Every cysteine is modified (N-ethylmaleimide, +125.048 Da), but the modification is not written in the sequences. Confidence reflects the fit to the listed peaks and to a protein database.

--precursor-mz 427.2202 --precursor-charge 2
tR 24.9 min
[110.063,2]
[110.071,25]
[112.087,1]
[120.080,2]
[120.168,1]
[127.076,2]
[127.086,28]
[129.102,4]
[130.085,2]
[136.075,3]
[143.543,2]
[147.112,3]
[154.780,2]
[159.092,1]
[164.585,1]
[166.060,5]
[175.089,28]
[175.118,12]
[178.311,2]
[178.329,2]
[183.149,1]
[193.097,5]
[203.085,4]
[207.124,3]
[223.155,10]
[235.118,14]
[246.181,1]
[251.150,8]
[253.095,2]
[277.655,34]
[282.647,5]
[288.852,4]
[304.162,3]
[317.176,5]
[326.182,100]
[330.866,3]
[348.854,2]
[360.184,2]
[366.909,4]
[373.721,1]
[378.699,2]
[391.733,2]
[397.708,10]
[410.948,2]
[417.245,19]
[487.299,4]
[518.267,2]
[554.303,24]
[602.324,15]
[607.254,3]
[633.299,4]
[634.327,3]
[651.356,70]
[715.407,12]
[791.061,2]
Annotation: y1 at 175.118, y2 at 304.162, y3 at 417.245, y4 at 554.303, y4 2+ at 277.655, y5 at 651.356, y5 2+ at 326.182, b2 at 203.085, y5-NH3 at 634.327, y5-H2O 2+ at 317.176, a2 at 175.089, internal-PH-CO at 207.124, internal-HL-CO at 223.155, internal-PH at 235.118, internal-HL at 251.150, Imm-H at 110.071, Imm-R-NH3 at 112.087
Suggested sequence: AMPHLER
Confidence in the match: 0.98
Chemical formula: C36H60N12O10S | Precursor error: -2.1 ppm | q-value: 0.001 | Neutral mass: 852.426 Da | Peptide ends: one end was not made by the enzyme | Residues whose order the peaks leave open: A1-M2

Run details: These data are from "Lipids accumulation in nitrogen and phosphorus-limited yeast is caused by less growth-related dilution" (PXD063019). The study's record names Yarrowia lipolytica and Rhodotorula toruloides. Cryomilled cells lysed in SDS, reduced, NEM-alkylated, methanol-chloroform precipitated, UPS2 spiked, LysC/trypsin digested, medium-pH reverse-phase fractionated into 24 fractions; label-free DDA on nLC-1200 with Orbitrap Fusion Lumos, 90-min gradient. Digestion protease: trypsin. MS2 fragmentation method: HCD.